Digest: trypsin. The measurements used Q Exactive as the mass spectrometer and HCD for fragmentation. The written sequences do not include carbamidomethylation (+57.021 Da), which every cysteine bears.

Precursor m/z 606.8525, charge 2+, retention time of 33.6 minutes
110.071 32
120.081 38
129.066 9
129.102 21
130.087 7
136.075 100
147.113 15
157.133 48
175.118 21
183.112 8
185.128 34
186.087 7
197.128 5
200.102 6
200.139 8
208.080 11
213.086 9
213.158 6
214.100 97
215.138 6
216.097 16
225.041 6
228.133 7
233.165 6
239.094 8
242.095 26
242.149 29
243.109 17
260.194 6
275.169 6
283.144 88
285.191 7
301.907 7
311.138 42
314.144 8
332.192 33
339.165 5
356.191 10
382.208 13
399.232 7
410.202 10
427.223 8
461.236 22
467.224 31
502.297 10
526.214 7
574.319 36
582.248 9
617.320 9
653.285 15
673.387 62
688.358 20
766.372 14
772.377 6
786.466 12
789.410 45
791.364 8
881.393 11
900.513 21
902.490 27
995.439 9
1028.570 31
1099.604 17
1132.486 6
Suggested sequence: IAGANIVLEGGAK
How sure: 99%
Mods: none
Calculated monoisotopic mass: 1211.6874 Da
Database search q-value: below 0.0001
Observed mass: 1211.690 Da
Order taken from the database: G11-A12
Peaks accounted for:
110.071 32 ?
120.081 38 ?
129.066 9 ?
129.102 21 y1-H2O
130.087 7 y1-NH3
136.075 100 ?
147.113 15 y1
157.133 48 a2
175.118 21 ?
183.112 8 ?
185.128 34 b2
186.087 7 internal GGA
197.128 5 ?
200.102 6 internal AGA
200.139 8 y2-H2O
208.080 11 ?
213.086 9 ?
213.158 6 ?
214.100 97 ?
215.138 6 ?
216.097 16 ?
225.041 6 ?
228.133 7 ?
233.165 6 ?
239.094 8 ?
242.095 26 ?
242.149 29 b3
243.109 17 internal GAN
260.194 6 ?
275.169 6 y3
283.144 88 ?
285.191 7 ?
301.907 7 ?
311.138 42 ?
314.144 8 internal AGAN
332.192 33 y4
339.165 5 ?
356.191 10 internal GANI
382.208 13 ?
399.232 7 a5
410.202 10 b5-NH3
427.223 8 b5
461.236 22 y5
467.224 31 ?
502.297 10 ?
526.214 7 ?
574.319 36 y6
582.248 9 ?
617.320 9 ?
653.285 15 ?
673.387 62 y7
688.358 20 ?
766.372 14 ?
772.377 6 ?
786.466 12 y8
789.410 45 ?
791.364 8 ?
881.393 11 ?
900.513 21 y9
902.490 27 ?
995.439 9 ?
1028.570 31 y11
1099.604 17 y12
1132.486 6 ?